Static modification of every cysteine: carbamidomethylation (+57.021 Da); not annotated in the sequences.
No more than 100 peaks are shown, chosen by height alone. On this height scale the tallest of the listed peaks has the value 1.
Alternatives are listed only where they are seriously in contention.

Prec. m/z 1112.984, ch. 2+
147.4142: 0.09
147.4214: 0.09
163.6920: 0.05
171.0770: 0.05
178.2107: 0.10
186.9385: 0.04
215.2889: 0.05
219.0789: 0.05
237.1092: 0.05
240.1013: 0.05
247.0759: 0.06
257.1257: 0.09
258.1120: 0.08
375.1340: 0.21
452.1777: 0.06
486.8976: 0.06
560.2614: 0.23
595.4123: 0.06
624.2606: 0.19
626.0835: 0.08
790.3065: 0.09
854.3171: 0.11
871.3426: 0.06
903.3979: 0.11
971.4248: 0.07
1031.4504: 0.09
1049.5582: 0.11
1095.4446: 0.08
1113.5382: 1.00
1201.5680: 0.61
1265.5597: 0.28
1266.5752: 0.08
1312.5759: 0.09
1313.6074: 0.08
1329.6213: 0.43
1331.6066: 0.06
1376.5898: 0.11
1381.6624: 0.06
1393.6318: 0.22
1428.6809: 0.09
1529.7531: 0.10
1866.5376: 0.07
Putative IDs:
1. DMQQETVQGLQIDDGGGM[Oxidation]MR	0.45
2. DMQQETVQGLQIDDGGGMM[Oxidation]R	0.45
Too few site-determining ions to place the modification firmly.
From protein: DNA damage-binding protein 1 (LOC113492460, A0A7E5VBV3) | Residues: 1099-1118 | Protein's organism: Trichoplusia ni
Fragment assignments (best match): 219.0789 a2; 247.0759 b2; 375.1340 b3; 560.2614 y6-CH4SO; 624.2606 y6; 854.3171 y8; 903.3979 y9-CH4SO; 1095.4446 y10; 1201.5680 y12-CH4SO; 1265.5597 y12; 1329.6213 y13-CH4SO; 1376.5898 y13-NH3; 1393.6318 y13

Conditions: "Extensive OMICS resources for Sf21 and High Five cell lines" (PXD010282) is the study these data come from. The study's record names Spodoptera frugiperda and Trichoplusia ni. Experimental condition: strain: High Five; material: cells; extract: tryptic peptides, high pH reversed-phase prefractionated; method: MaxQuant Andromeda peak list, HCD FTMS. Protease: trypsin. Fragment m/z values are singly charged equivalents where a charge could be assigned, and as recorded otherwise.